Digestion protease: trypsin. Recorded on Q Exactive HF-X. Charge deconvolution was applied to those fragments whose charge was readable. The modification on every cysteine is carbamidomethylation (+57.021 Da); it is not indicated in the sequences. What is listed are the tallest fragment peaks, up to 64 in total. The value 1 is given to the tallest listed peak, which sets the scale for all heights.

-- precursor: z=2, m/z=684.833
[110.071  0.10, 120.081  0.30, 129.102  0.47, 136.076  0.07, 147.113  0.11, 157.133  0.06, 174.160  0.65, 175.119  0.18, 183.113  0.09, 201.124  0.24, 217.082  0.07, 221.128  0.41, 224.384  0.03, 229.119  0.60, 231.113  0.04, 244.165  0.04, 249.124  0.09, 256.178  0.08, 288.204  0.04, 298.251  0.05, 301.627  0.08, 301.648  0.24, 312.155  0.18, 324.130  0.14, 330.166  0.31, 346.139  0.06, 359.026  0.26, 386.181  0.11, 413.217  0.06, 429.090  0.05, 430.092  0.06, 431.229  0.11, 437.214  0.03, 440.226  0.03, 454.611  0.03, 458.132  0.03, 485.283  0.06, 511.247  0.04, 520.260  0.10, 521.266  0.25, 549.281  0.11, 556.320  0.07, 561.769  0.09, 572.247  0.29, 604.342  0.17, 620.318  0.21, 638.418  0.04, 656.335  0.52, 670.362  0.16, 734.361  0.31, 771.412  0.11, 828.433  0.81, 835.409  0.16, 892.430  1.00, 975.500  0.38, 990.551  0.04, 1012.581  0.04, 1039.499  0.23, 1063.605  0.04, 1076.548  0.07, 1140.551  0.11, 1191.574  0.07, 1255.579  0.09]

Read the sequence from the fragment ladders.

The neutral mass of the precursor (m/z 684.833, 2+) is 1367.651 Da.

The y ladder begins at 19.018 (water plus a proton) and is read from the C-terminus:
y1 175.119: +156.101 = R
y2 288.204: +113.085 = L/I
y4 549.281: +261.077 = possibly C(+57.02) + T, or M(+15.99) + N
y5 620.318: +71.037 = A
y6 734.361: +114.043 = N
y7 835.409: +101.048 = T
y8 892.430: +57.021 = G
y9 1039.499: +147.069 = F
y10 1140.551: +101.052 = T
y11 1255.579: +115.028 = D
Last y ion to whole peptide (MH+): 113.08 = L/I

With a proton (1.007) as the starting point, the b ladder from the N-terminus reads:
b2 229.119: +228.112 = possibly D + L/I, or E + V, or M + P
b3 330.166: +101.047 = T

Result: LDTFGTNA{261.077}LR, incomplete where a mass is shown. L = Leu or Ile.

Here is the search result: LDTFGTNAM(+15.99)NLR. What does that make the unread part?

M(+15.99)N weighs 261.078, for the gap of 261.077.
Total: 1367.650 Da calculated, 1367.651 Da from the precursor.

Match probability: 0.99
Fragment ions:
mz,ion
175.119,y1
288.204,y2
549.281,y4
620.318,y5
734.361,y6
835.409,y7
892.430,y8
1039.499,y9
1140.551,y10
1255.579,y11
229.119,b2
330.166,b3
485.283,y4-CH4SO
556.320,y5-CH4SO
670.362,y6-CH4SO
771.412,y7-CH4SO
828.433,y8-CH4SO
975.500,y9-CH4SO
511.247,y9-H2O²⁺
1076.548,y10-CH4SO
561.769,y10-H2O²⁺
1191.574,y11-CH4SO
312.155,b3-H2O
201.124,a2
120.081,imm F